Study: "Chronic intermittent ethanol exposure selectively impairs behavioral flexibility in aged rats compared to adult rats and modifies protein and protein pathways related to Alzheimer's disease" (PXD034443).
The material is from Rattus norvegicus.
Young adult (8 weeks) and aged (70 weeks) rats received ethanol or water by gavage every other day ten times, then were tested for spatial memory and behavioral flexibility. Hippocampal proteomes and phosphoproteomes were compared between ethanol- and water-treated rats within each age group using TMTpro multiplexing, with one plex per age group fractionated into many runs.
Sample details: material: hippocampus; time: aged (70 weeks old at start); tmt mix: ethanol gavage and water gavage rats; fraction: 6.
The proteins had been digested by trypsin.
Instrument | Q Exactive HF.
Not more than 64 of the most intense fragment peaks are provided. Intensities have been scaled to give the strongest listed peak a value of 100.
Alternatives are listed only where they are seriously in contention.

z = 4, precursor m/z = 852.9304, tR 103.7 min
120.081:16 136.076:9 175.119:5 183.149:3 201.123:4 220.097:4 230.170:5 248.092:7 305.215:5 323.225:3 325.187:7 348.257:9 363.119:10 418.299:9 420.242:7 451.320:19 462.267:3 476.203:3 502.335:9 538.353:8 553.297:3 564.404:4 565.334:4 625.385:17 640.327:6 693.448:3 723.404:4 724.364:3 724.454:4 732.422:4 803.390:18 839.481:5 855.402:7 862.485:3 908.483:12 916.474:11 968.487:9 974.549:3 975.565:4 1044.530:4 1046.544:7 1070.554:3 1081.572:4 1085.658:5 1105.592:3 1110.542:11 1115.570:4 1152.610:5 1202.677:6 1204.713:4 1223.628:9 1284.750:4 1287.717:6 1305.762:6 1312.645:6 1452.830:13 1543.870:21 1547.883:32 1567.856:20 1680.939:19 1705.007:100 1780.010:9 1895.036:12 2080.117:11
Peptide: (+304.21)-LM(+15.99)SANASDLPLNIEC(+57.02)FMNDLDVSSK(+304.21) [fairly confident, 90%]
Formula: C133[13C]14H240N32[15N]4O49S3 | Monoisotopic mass: 3407.6908 Da | Error: +0.5 ppm | Bond coverage: 11 of 24 | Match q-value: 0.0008 | Taxon: Rattus norvegicus | Precursor neutral mass: 3407.692 Da
Fragment annotation: 451.320 = y1, 538.353 = y2, 625.385 = y3, 724.454 = y4, 839.481 = y5, 420.242 = y5 2+, 418.299 = b1, 565.334 = b2, 723.404 = b4, 908.483 = b6, 1110.542 = b8, 1223.628 = b9, 1046.544 = b8-CH4SO, 325.187 = int(PLN), 120.081 = immonium F, 305.215 = cleaved tag
Apparently also in the isolation window: (+304.21)-LSDEILIDILTR [z=2] - 175.119 = y1, 502.335 = y4, 862.485 = b5, 975.565 = b6, 1085.658 = y9, 1287.717 = y11